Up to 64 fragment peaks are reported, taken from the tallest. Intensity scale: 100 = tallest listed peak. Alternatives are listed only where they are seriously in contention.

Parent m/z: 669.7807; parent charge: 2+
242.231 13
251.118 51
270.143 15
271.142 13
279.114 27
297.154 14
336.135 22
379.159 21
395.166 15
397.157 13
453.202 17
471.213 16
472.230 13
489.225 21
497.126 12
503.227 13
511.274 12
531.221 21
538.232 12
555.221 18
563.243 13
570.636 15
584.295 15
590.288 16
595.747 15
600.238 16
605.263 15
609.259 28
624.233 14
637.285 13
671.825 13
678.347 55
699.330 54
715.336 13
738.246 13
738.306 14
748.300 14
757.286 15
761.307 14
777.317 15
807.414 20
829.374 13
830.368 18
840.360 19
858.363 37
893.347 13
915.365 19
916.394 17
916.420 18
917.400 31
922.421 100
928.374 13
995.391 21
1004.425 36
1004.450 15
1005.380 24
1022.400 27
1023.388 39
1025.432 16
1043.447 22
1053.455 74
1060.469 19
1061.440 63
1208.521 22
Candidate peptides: {"MFGSS(-h2o)MDLGNLGQ": "35%", "MFGSSMD(-h2o)LGNLGQ": "30%", "MFGS(-h2o)SMDLGNLGQ": "25%"}
Positional isomers that this scan does not fully resolve.
Matched peaks (best match): y9 = 916.420 | y11 = 1060.469 | b2 = 279.114 | b3 = 336.135 | b7 = 738.246 | b10 = 1022.400 | y5-17 = 471.213 | y6-17 = 584.295 | y7-17 = 699.330 | y8-18 = 829.374 | y8-17 = 830.368 | y11-17 = 1043.447 | b10-17 = 1005.380 | a2 = 251.118

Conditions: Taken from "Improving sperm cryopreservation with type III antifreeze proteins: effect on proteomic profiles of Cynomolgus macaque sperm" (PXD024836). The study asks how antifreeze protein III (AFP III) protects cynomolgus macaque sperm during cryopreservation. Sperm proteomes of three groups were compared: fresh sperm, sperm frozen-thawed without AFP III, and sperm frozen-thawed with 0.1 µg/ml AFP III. Sample conditions: organism: Macaca fascicularis; material: sperm. Proteins were proteolysed with trypsin. Note that the instrument was timsTOF Pro.